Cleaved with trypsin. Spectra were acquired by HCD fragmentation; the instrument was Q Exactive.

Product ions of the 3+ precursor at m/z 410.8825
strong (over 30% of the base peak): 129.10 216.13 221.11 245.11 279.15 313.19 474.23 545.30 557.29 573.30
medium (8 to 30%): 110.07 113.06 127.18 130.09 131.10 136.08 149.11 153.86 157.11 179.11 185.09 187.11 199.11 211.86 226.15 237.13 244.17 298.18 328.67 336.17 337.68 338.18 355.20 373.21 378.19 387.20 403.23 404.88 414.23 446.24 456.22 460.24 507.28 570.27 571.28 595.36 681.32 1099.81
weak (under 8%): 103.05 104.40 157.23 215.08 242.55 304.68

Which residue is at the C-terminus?
Glutamate, written E.

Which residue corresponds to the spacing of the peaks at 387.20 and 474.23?
The match is serine (S): gap 87.03, residue mass 87.03.

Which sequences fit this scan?
1. RTESVTPSKPE (99%)

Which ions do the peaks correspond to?
- 185.09: internal-PS
- 187.11: y3++
- 216.13: internal-SK
- 226.15: internal-KP
- 245.11: y2
- 279.15: y5++
- 298.18: internal-VTP
- 313.19: internal-PSK
- 328.67: b6-H2O++
- 337.68: b6++
- 373.21: y3
- 387.20: b3
- 404.88: parent-H2O+++
- 446.24: a4
- 456.22: b4-H2O
- 460.24: y4
- 474.23: b4
- 545.30: a5
- 557.29: y5
- 573.30: b5